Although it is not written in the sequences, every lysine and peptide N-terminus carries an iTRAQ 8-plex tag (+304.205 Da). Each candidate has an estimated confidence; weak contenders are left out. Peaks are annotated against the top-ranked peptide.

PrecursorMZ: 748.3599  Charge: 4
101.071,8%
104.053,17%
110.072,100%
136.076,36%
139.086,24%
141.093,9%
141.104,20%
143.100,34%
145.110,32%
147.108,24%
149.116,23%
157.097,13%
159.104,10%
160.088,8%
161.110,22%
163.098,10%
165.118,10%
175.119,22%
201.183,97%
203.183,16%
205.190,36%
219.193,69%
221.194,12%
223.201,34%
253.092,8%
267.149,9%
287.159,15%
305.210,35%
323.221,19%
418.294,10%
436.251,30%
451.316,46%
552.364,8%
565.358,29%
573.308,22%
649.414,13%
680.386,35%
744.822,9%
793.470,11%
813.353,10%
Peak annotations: 451.316 y1, 565.358 y2, 680.386 y3, 793.470 y4, 436.251 b1, 573.308 b2, 287.159 b2(2+), 744.822 b10(2+), 813.353 b11(2+), 101.071 imm(Q), 104.053 imm(M), 110.072 imm(H), 136.076 imm(Y), 305.210 whole tag
Match: MHYEGQADHDHMFFFLDNK
ID confidence: strong
Mass error: +0.1 ppm
Intensity explained: 40%
Bond coverage: 8 of 18
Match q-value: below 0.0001
From protein: Hemopexin (A0A3Q1EJR0)
Species: Acanthochromis polyacanthus
Precursor neutral mass: 2989.410 Da
Order not fixed by the main ion series: Y3-D10, M12-F15

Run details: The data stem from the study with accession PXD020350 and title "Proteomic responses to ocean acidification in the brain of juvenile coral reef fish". This one is from Acanthochromis polyacanthus. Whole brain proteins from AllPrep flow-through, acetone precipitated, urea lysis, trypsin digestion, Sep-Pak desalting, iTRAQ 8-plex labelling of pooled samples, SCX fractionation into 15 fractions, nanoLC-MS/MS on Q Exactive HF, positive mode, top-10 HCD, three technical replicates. Recorded for this sample: material: whole brain; time: juvenile, 5 weeks old; extract: protein, tryptic peptides, SCX fractionated; mixed channels: control and elevated CO2 (short-term, long-term, inter-generational) for sensitive and tolerant parental phenotypes. Cleavage enzyme: trypsin. The experiment used Q Exactive HF as its mass spectrometer.